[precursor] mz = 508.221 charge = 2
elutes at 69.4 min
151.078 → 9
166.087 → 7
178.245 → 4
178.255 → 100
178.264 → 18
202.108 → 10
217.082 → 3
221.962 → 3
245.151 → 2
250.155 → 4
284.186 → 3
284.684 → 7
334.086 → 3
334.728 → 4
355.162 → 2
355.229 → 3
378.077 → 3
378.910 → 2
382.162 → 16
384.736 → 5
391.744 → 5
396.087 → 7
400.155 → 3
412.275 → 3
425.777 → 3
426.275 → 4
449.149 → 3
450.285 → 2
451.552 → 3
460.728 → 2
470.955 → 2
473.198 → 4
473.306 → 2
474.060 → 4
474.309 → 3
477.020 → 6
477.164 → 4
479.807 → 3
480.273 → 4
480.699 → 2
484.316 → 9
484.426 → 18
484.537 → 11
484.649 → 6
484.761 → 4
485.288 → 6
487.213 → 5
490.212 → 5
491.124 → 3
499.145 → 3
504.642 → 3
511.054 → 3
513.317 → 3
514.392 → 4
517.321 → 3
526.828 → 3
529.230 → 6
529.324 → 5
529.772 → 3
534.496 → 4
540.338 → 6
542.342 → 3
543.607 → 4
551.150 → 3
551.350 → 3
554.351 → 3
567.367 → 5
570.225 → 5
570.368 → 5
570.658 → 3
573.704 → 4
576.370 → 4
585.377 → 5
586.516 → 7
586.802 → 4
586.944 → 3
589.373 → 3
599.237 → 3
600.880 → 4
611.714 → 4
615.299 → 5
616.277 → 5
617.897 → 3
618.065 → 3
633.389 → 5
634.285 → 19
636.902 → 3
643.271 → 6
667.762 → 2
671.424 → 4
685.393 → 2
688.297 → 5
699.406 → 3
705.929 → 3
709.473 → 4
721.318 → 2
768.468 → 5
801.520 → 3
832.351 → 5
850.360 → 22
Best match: DASVNFSEF - confident, 99%
Mods: none
Share of listed intensity explained: 17%
Bonds covered: 5 of 8
Neutral mass: 1014.427 Da
Stretches of unproven order: D1-V4
Peak labels: 166.09 y1 | 355.16 b4-H2O | 382.16 y3 | 487.21 b5 | 529.23 y4 | 616.28 b6-H2O | 634.29 b6 | 643.27 y5 | 721.32 b7 | 832.35 b8-H2O | 850.36 b8

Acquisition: Organism of origin: Homo sapiens. Sample conditions: material: brain tumor tissue; clinical group: medulloblastoma; extract: HLA class I immunoprecipitation (W6/32). The peptides were measured without protease digestion. The peptide ions were fragmented by CID; the mass spectrometer was Orbitrap Fusion Lumos.